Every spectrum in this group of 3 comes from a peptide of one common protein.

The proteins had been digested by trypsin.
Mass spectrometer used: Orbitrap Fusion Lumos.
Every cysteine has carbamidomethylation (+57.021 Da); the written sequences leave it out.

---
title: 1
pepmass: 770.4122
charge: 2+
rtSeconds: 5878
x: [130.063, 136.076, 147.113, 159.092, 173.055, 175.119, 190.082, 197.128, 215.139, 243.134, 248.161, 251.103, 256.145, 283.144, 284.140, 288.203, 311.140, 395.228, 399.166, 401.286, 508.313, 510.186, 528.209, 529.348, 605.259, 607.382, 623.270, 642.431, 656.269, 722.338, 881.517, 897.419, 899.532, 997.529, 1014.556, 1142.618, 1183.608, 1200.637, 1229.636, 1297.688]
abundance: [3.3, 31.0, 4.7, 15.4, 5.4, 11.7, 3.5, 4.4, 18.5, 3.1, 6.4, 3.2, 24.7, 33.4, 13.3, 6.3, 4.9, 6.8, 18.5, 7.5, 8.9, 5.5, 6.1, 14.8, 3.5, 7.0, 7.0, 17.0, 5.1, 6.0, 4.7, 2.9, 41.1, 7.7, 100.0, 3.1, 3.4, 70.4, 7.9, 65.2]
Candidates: {"ELPWDEQLQIIR": "99%"}
Peak assignments: 175.119 y1, 288.203 y2, 401.286 y3, 529.348 y4, 642.431 y5, 899.532 y7, 1014.556 y8, 1200.637 y9, 1297.688 y10, 243.134 b2, 881.517 y7-H2O, 997.529 y8-NH3, 1183.608 y9-NH3, 215.139 a2, 256.145 internal PW-CO, 284.140 internal PW, 399.166 internal PWD, 528.209 internal PWDE, 656.269 internal PWDEQ, 159.092 Imm-W
Probably mixed in: FYSGDSYIVLFTK (2+, m/z 770.39): 147.113 y1, 248.161 y2, 311.140 b2, 395.228 y3, 508.313 y4, 607.382 y5, 1229.636 y11

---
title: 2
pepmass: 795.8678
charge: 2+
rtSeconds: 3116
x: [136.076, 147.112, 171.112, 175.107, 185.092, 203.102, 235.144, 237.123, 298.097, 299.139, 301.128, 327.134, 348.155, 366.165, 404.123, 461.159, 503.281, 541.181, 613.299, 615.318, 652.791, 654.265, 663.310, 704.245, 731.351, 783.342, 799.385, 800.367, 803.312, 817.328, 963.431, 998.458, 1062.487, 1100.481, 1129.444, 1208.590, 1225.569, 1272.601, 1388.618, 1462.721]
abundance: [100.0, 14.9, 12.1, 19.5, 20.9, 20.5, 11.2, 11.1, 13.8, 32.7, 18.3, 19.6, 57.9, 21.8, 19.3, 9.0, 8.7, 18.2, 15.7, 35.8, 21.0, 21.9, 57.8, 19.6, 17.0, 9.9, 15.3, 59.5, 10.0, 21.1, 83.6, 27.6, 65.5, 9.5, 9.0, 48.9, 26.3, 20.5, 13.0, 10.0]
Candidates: {"TTYYVYHCENLK": "99%"}
Peak assignments: 147.112 y1, 503.281 y4, 663.310 y5, 800.367 y6, 963.431 y7, 1062.487 y8, 1225.569 y9, 1388.618 y10, 203.102 b2, 366.165 b3, 783.342 y6-NH3, 185.092 b2-H2O, 348.155 b3-H2O, 175.107 a2, 298.097 internal HC, 299.139 internal YY-CO, 301.128 internal YH, 327.134 internal YY, 404.123 internal CEN, 461.159 internal YHC, 541.181 internal HCEN, 136.076 Imm-Y

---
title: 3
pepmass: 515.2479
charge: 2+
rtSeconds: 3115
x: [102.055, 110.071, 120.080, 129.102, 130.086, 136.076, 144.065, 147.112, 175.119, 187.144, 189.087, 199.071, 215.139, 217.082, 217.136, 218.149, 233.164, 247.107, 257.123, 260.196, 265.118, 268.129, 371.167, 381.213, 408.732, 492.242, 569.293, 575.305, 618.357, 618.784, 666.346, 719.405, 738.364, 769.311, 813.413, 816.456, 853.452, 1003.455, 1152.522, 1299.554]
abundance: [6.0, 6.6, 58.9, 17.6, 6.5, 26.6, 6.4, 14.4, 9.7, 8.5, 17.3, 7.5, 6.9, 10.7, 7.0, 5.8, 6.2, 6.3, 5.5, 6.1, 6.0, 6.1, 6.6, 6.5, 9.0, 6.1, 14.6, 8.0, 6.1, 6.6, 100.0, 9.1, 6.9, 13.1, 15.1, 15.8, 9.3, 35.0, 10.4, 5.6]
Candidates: {"DTFPSTYAK": "99%"}
Peak assignments: 147.112 y1, 218.149 y2, 381.213 y3, 569.293 y5, 666.346 y6, 813.413 y7, 217.082 b2, 129.102 y1-H2O, 130.086 y1-NH3, 199.071 b2-H2O, 189.087 a2, 247.107 internal TY-H2O, 265.118 internal TY, 120.080 Imm-F, 136.076 Imm-Y

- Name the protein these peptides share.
  Uncharacterized protein (g.9705, A0A1B6FYH9, Cuerna arida).

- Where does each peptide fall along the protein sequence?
  DTFPSTYAK (9-17), ELPWDEQLQIIR (55-66), TTYYVYHCENLK (75-86).

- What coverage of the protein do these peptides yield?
  33 out of 178 residues (19%).